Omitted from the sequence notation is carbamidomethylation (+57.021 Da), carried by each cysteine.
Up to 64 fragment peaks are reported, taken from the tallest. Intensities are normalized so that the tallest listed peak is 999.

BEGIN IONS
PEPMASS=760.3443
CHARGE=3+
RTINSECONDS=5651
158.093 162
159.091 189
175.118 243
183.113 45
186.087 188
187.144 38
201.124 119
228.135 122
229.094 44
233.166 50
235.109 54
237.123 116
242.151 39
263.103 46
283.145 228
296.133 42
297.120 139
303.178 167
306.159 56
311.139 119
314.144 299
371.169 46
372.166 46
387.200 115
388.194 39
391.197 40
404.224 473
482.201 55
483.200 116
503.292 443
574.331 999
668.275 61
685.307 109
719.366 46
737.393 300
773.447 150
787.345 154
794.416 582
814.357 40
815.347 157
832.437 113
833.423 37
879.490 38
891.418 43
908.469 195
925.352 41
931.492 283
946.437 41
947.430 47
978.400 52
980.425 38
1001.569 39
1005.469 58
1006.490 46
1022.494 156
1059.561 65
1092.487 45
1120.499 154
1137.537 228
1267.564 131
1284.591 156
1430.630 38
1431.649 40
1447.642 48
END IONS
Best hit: NAQGQWFYFDNNGYAVTGAR, probability 99%
Calculated mass: 2278.0192 Da; Explained intensity: 80%; Bonds covered: 16 of 19; Source protein: Glucosyltransferase-I (gtfB, P08987); Taxon: Streptococcus mutans; Measured neutral mass: 2278.011 Da; Order not shown by the fragments: N1-A2, Q5-W6, G18-A19
Ion assignments: 175.118 is y1, 303.178 is y3, 404.224 is y4, 503.292 is y5, 574.331 is y6, 737.393 is y7, 794.416 is y8, 908.469 is y9, 1022.494 is y10, 1137.537 is y11, 1284.591 is y12, 1447.642 is y13, 186.087 is b2, 314.144 is b3, 371.169 is b4, 685.307 is b6, 387.200 is y4-NH3, 891.418 is y9-NH3, 1005.469 is y10-NH3, 1120.499 is y11-NH3, 1267.564 is y12-NH3, 1430.630 is y13-NH3, 946.437 is y16-NH3++, 296.133 is b3-H2O, 297.120 is b3-NH3, 482.201 is b5-NH3, 668.275 is b6-NH3, 814.357 is b7-H2O, 815.347 is b7-NH3, 978.400 is b8-NH3, 158.093 is a2, 183.113 is VT-H2O internal, 201.124 is VT internal, 229.094 is NN internal, 235.109 is YA internal, 263.103 is FD internal, 283.145 is FY-CO internal, 311.139 is FY internal, 372.166 is GQW internal, 391.197 is GYAV internal, 159.091 is imm(W)

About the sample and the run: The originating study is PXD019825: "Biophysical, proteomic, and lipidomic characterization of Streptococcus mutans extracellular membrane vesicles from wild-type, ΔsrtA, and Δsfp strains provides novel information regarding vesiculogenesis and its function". The sample is from Streptococcus mutans serotype C. Sample details: material: cytoplasmic membrane; medium: Terleckyj defined medium; genotype: srtA deletion. The digesting enzyme was trypsin. Measurements were performed with Q Exactive HF as the instrument.